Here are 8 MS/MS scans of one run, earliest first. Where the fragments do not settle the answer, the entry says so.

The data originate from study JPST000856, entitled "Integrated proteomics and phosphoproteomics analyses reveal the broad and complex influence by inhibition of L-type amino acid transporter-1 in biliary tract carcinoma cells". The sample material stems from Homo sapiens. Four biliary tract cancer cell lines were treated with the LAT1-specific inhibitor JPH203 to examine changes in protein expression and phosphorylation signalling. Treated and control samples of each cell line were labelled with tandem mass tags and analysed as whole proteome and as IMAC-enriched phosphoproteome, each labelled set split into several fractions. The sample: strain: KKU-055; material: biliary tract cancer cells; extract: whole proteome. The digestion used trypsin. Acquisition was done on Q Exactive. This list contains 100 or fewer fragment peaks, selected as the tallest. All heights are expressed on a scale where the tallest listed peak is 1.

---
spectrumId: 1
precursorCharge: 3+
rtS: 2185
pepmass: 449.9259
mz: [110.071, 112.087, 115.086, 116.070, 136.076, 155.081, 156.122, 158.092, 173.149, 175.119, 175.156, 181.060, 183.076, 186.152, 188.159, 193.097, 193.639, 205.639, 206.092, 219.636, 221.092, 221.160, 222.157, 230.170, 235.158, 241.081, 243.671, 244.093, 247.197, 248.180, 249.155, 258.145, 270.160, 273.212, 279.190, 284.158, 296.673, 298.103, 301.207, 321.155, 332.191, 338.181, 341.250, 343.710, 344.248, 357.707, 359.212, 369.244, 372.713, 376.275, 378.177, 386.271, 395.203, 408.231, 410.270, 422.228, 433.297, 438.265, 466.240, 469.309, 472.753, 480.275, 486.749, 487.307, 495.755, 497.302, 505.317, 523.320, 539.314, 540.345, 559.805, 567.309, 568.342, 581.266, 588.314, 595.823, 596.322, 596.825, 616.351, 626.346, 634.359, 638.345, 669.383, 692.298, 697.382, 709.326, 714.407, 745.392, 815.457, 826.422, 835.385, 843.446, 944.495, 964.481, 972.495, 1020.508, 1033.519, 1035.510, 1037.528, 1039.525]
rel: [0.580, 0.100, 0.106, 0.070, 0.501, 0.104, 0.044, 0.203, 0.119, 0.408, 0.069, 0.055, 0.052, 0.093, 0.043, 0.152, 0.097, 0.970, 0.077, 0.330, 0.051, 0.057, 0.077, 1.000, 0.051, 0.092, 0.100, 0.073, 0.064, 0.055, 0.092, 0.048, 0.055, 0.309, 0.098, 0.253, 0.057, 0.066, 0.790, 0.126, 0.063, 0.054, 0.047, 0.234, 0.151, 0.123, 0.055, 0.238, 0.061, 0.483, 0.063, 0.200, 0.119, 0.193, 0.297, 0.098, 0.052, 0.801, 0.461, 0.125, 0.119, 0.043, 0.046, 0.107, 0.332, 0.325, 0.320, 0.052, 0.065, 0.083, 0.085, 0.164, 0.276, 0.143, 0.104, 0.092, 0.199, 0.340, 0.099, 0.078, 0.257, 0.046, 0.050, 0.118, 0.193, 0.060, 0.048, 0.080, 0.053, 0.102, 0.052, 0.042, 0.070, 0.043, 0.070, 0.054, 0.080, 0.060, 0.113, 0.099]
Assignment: (tmt)-RQAEEEK(tmt) 95%
Modifications: a TMT 6/10/11-plex tag on the N-terminus and a TMT 6/10/11-plex tag on K7; Chemical formula: C51[13C]8H100N14[15N]2O19; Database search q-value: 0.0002; Source protein: Ubiquitin carboxyl-terminal hydrolase 5 (USP5, P45974); Protein positions: 510-516; Taxon: Homo sapiens
Explained peaks:
R-NH3 immonium: 112.087
b1++: 193.639
intact tag: 230.170
b2-NH3++: 249.155
b4++: 357.707
y1: 376.275
b1: 386.271
b5++: 422.228
b6++: 486.749
y2-H2O: 487.307
b2-NH3: 497.302
y2: 505.317
b3-NH3: 568.342
y3-H2O: 616.351
y3: 634.359
b4-NH3: 697.382
b4: 714.407
y4-H2O: 745.392
a5: 815.457
b5-NH3: 826.422
b5: 843.446
a6: 944.495
b6: 972.495
Likely interfering peptide: (tmt)-AHEAQDAGYR (3+, m/z 449.56): y1 175.119, y2 338.181, y3 395.203, b2 438.265, y4 466.240, b3 567.309, y5 581.266, b4 638.345, y6 709.326

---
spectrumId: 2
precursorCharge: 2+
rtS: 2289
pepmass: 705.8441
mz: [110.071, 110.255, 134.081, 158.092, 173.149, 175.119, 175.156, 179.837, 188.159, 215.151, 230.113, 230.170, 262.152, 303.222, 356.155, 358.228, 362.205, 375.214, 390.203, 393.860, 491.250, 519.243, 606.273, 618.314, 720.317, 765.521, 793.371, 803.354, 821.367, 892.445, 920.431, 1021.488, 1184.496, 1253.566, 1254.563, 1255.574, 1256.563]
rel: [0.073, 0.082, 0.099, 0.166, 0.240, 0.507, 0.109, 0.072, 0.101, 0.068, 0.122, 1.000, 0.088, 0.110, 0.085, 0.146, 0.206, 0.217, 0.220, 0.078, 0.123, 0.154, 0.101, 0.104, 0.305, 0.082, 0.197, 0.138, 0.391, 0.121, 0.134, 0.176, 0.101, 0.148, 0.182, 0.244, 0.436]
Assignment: (tmt)-C(cam)ESNTVTQSR 99%
Modifications: a TMT 6/10/11-plex tag on the N-terminus and carbamidomethylation on C1; Chemical formula: C52[13C]4H96N17[15N]O22S; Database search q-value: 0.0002; Source protein: Protein furry homolog-like (FRYL, O94915); Protein positions: 372-381; Taxon: Homo sapiens
Explained peaks:
y1-NH3: 158.092
y1: 175.119
internal TQ: 230.113
intact tag: 230.170
y2: 262.152
a1: 362.205
b1: 390.203
y4: 491.250
b2: 519.243
b3: 606.273
b4: 720.317
a5: 793.371
b5-H2O: 803.354
b5: 821.367
y8: 892.445
b6: 920.431
b7: 1021.488

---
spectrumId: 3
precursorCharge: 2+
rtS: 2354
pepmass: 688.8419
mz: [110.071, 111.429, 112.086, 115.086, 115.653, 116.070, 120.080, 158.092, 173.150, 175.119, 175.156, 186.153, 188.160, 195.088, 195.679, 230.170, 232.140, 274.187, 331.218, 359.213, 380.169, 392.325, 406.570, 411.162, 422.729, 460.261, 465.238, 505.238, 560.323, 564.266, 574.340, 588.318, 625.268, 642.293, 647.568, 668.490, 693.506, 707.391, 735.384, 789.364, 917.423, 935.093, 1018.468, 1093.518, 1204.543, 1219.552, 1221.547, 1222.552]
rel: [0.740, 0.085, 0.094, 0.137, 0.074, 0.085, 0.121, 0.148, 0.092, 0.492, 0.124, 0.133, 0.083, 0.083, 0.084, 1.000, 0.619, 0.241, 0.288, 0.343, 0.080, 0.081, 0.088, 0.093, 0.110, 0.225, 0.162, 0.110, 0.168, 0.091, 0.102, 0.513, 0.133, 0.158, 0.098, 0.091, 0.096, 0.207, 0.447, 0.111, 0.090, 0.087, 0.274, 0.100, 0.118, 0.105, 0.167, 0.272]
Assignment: (tmt)-ETQFHGSEGR 99%
Modifications: a TMT 6/10/11-plex tag on the N-terminus; Chemical formula: C55[13C]4H90N17[15N]O20; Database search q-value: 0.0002; Source protein: Elongator complex protein 1 (ELP1, O95163); Protein positions: 167-176; Taxon: Homo sapiens
Explained peaks:
H immonium: 110.071
R-NH3 immonium: 112.086
F immonium: 120.080
y1-NH3: 158.092
y1: 175.119
internal HG: 195.088
intact tag: 230.170
y2: 232.140
a1: 331.218
b1: 359.213
internal HGSE: 411.162
b2: 460.261
b6++: 465.238
y5: 505.238
a3: 560.323
b8-H2O++: 564.266
b3: 588.318
y6-NH3: 625.268
y6: 642.293
a4: 707.391
b4: 735.384
y7: 789.364
y8: 917.423
y9: 1018.468

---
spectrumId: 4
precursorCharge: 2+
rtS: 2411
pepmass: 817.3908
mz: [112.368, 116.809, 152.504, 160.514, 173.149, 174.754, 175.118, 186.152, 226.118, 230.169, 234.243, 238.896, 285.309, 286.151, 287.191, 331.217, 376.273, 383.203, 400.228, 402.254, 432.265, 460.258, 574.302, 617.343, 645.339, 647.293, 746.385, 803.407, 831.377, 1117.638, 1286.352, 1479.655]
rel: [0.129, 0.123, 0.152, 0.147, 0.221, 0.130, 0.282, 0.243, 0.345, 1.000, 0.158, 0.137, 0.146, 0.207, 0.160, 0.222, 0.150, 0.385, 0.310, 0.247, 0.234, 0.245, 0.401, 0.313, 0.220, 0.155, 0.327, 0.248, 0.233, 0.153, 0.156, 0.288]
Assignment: (tmt)-TENATGPSSC(cam)PQR 99%
Modifications: a TMT 6/10/11-plex tag on the N-terminus and carbamidomethylation on C10; Chemical formula: C62[13C]4H109N20[15N]O25S; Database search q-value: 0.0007; Source protein: PHD finger protein 12 (PHF12, Q96QT6); Protein positions: 604-616; Taxon: Homo sapiens
Explained peaks:
y1: 175.118
internal PQ: 226.118
intact tag: 230.169
y2-NH3: 286.151
b1: 331.217
y3-NH3: 383.203
y3: 400.228
a2: 432.265
b2: 460.258
b3: 574.302
a4: 617.343
b4: 645.339
y5: 647.293
b5: 746.385
b6: 803.407
y7: 831.377

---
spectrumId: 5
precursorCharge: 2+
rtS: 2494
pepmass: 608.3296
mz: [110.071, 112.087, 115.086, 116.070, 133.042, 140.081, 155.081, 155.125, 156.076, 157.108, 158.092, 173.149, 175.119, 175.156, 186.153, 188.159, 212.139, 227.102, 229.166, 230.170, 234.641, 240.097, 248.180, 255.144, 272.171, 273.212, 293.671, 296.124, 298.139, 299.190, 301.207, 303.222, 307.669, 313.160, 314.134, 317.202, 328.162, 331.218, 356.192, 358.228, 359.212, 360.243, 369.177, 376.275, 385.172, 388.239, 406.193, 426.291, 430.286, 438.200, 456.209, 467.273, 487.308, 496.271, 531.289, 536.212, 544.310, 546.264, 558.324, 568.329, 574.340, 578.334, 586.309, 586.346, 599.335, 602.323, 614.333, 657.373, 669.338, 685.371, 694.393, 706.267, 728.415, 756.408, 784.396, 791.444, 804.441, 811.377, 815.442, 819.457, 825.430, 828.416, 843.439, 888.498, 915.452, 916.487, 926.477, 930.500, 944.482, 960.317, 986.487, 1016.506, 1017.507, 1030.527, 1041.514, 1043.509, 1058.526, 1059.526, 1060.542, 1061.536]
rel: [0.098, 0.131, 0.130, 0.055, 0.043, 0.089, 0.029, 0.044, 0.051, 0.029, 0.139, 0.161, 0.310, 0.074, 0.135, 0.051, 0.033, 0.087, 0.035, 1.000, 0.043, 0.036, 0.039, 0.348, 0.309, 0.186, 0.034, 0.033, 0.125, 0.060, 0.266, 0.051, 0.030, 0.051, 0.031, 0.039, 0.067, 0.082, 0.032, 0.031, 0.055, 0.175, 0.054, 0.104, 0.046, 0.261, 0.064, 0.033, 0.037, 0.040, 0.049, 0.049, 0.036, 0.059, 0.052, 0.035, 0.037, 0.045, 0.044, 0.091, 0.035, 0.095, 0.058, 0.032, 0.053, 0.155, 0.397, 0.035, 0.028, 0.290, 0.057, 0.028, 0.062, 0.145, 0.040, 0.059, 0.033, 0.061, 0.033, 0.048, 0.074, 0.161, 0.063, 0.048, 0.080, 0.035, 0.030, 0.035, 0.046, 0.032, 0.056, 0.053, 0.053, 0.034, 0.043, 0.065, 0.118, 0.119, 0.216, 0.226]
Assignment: (tmt)-ASPEAASTPR 99%
Modifications: a TMT 6/10/11-plex tag on the N-terminus; Chemical formula: C48[13C]4H87N14[15N]O18; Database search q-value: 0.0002; Source protein: Protein PML (PML, P29590); Protein positions: 402-411; Taxon: Homo sapiens
Explained peaks:
R-NH3 immonium: 112.087
y1-H2O: 157.108
y1-NH3: 158.092
y1: 175.119
intact tag: 230.170
y2-NH3: 255.144
y2: 272.171
a1: 273.212
internal SPE-H2O: 296.124
internal PEA: 298.139
b1: 301.207
internal SPE: 314.134
y3-NH3: 356.192
a2: 360.243
internal PEAA: 369.177
internal SPEA: 385.172
b2: 388.239
internal PEAAS: 456.209
y5: 531.289
y6: 602.323
b4: 614.333
a5: 657.373
b5: 685.371
a6: 728.415
b6: 756.408
a7: 815.442
b7-H2O: 825.430
y8: 828.416
b7: 843.439
y9: 915.452
a8: 916.487
b8-H2O: 926.477
b8: 944.482

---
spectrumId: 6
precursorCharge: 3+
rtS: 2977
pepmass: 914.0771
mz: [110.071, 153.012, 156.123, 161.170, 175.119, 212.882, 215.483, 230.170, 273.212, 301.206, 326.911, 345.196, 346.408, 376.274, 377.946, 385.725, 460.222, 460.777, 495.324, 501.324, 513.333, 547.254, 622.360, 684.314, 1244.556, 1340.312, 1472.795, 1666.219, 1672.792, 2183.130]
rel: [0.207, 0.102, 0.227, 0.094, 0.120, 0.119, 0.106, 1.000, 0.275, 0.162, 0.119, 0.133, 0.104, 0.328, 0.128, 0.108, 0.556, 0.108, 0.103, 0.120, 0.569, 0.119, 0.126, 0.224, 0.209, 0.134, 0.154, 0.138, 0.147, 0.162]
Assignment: (tmt)-DDSHS(ph)AEDSEDEK(tmt)EDHK(tmt) 55% or (tmt)-DDSHSAEDS(ph)EDEK(tmt)EDHK(tmt) 30%
The site of the modification is ambiguous.
Source protein: Nuclear ubiquitous casein and cyclin-dependent kinase substrate 1 (NUCKS1, Q9H1E3); Protein positions: 71-87; Taxon: Homo sapiens
Explained peaks, taking the likeliest candidate:
H immonium: 110.071
intact tag: 230.170
b1: 345.196
y1: 376.274
b2: 460.222
y2-H2O: 495.324
y2: 513.333
b3: 547.254
y6++: 622.360
b4: 684.314
y10-NH3: 1672.792

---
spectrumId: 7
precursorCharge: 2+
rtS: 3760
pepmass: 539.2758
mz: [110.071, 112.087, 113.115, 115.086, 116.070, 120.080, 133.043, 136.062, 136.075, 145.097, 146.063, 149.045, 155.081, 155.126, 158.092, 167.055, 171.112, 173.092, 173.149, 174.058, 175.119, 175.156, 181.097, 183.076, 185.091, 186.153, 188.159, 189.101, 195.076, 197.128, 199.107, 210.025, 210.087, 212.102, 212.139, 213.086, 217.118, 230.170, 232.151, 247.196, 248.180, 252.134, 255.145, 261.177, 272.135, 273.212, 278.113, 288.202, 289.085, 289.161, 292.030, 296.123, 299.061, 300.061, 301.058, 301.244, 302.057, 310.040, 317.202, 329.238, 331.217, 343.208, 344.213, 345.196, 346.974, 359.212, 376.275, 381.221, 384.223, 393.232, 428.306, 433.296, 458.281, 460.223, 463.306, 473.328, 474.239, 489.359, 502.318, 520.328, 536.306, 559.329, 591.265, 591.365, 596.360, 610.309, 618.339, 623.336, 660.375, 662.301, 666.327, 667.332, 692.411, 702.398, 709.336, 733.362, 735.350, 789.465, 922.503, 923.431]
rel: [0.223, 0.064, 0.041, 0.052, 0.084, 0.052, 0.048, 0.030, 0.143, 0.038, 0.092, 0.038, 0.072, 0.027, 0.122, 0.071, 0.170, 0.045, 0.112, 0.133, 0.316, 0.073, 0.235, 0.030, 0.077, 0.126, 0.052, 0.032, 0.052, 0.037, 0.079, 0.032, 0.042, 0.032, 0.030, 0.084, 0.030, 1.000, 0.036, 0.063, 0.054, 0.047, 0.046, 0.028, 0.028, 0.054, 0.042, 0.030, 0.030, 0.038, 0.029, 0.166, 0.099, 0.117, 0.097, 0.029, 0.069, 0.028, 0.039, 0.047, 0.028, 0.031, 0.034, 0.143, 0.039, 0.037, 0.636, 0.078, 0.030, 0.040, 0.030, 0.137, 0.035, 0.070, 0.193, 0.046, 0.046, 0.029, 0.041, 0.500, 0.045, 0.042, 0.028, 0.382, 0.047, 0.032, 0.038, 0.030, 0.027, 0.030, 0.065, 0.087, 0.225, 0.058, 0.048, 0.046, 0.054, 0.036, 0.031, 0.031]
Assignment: (ac)-MDPTAGSK(tmt) 99%
Modifications: acetylation on the N-terminus and a TMT 6/10/11-plex tag on K8; Chemical formula: C42[13C]4H77N10[15N]O16S; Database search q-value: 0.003; Source protein: Serine/threonine-protein kinase greatwall (MASTL, Q96GX5); Protein positions: 1-8; Taxon: Homo sapiens
Explained peaks:
a1: 146.063
b1: 174.058
intact tag: 230.170
b2: 289.085
y1: 376.275
y2: 463.306
y3-H2O: 502.318
y3: 520.328
y4: 591.365
y5: 692.411
y6: 789.465

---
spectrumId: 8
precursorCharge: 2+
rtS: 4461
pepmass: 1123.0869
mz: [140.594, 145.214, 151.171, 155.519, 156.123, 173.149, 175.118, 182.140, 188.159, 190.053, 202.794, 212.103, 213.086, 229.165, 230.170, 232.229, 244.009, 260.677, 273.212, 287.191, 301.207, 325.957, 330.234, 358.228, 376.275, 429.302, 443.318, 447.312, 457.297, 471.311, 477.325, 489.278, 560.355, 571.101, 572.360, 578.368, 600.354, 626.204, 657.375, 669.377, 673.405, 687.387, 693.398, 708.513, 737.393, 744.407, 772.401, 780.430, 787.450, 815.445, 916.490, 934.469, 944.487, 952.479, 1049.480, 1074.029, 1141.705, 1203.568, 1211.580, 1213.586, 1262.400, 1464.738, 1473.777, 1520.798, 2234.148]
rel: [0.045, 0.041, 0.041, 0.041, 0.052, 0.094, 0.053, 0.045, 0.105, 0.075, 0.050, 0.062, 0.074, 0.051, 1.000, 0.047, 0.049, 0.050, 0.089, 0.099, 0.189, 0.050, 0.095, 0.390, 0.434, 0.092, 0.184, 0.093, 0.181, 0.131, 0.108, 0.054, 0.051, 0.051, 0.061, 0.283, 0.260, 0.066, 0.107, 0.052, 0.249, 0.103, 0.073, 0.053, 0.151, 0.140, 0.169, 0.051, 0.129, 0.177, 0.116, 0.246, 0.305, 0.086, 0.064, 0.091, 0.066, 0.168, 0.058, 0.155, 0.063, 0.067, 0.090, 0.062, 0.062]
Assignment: (tmt)-GAVAEDGDELRTEPEAK(tmt) 99%
Modifications: a TMT 6/10/11-plex tag on the N-terminus and a TMT 6/10/11-plex tag on K17; Chemical formula: C89[13C]8H159N23[15N]2O35; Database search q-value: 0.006; Source protein: DNA repair nuclease/redox regulator APEX1 (APEX1, P27695); Protein positions: 8-24; Taxon: Homo sapiens
Explained peaks:
intact tag: 230.170
b1: 287.191
a2: 330.234
b2: 358.228
y1: 376.275
a3: 429.302
y2: 447.312
b3: 457.297
b5: 657.375
y4: 673.405
y11++: 737.393
a6: 744.407
b6: 772.401
y11: 1473.777